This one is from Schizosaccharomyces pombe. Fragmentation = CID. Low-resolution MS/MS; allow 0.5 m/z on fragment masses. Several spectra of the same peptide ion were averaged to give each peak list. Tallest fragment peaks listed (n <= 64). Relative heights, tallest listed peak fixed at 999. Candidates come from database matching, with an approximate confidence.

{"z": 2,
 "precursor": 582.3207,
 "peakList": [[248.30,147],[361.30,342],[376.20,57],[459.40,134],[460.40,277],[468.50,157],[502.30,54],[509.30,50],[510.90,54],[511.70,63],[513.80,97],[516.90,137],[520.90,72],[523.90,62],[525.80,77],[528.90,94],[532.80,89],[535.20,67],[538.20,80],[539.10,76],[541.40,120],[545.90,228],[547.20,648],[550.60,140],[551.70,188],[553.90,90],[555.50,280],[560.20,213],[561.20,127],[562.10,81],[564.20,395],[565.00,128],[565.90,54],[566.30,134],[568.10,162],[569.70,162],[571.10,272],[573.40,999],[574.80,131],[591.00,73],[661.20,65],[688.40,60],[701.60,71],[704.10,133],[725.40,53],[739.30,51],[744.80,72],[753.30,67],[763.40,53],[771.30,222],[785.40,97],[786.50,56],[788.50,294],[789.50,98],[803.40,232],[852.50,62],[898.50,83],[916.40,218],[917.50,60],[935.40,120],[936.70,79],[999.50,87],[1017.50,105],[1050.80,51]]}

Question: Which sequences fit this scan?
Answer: IDM(ox)SQLVITK (99%)

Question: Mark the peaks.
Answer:
y3 361.30
y7 788.50
y4 460.40
b7 803.40
b8 916.40
y8^2+ 468.50
y2 248.30
y8 935.40
b9 1017.50
y7 M+1 789.50
b7-H2O 785.40
b9-H2O 999.50
b8-H2O 898.50
y9^2+ 525.80
y6 701.60
b3 376.20